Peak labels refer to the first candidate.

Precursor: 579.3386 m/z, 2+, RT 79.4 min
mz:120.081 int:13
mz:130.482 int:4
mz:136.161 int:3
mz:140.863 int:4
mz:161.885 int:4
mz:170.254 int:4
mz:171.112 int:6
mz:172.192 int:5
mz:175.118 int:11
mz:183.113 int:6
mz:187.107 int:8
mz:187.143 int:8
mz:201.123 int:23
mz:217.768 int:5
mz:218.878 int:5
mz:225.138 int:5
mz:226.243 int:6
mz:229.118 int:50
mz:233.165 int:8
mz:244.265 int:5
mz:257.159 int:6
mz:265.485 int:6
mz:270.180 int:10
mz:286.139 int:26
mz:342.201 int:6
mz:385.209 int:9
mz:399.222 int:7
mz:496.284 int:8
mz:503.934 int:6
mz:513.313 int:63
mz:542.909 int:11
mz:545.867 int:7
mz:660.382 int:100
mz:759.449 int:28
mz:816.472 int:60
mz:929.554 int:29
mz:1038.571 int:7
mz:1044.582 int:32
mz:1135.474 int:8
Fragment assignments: 175.118 = y(1) +R, 513.313 = y(5), 257.159 = y(5)^2+, 660.382 = y(6) +F, 759.449 = y(7) +V, 816.472 = y(8) +G, 929.554 = y(9) +L, 1044.582 = y(10) +D, 229.118 = b(2) +ID, 342.201 = b(3) +L, 399.222 = b(4) +G, 496.284 = y(5)-NH3, 201.123 = a(2), 171.112 = internal LG, 270.180 = internal LGV, 286.139 = internal DLG, 385.209 = internal DLGV, 120.081 = imm F
Shortlist:
- IDLGVFPAGIR, probability 99%
Calculated mass: 1156.6604 Da
Bond coverage: 7 of 10
Protein match: LruC domain-containing protein (THSYN_24060, A0A2K8UDP9)
Neutral mass: 1156.663 Da
Order taken from the database: P7-I10

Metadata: Source species: Candidatus Thiodictyon syntrophicum str. Cad16. Purple sulfur bacterium str. Cad16T cultures were incubated in dialysis bags in the Lake Cadagno chemocline for three months. Samples were taken during day (light) and night (dark) to compare the proteome by label-free quantitative proteomics. The digestion used trypsin. Acquisition: HCD on Q Exactive.